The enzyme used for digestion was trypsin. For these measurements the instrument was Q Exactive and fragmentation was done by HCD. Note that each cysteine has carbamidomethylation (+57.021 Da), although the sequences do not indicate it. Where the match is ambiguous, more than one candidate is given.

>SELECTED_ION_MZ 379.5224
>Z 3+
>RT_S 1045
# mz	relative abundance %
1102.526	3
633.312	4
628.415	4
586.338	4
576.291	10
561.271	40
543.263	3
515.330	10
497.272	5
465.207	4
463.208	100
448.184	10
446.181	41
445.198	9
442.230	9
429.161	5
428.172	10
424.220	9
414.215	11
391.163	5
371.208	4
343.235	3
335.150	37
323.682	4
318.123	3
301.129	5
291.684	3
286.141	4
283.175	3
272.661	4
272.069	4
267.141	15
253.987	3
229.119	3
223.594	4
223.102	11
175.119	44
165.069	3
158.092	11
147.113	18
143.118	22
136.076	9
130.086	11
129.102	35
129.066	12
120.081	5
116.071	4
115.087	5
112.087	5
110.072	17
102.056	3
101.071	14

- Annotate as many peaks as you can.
  y1 (175.119), y2 (335.150), y3 (463.208), y4 (576.291), y5 (633.312), b3 (391.163), b5 (561.271), y1-NH3 (158.092), y2-NH3 (318.123), y3-H2O (445.198), y3-NH3 (446.181), y3-NH3 2+ (223.594), b5-CH4SO (497.272), b5-H2O (543.263), int DL (229.119), int DLG (286.141), imm Q (101.071), imm R-NH3 (112.087)

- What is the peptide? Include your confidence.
  M[+15.9949]KDLGIQCR, probability 0.95

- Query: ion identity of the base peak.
  The peak at m/z 463.208 is the ion y3, which here means the last 3 residues (QCR), charge 1+.

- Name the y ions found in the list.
  y1, y2, y3, y4 and y5.

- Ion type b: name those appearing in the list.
  b3 and b5.

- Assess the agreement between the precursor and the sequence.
  m/z (calc) = 379.5232; error = -2.1 ppm.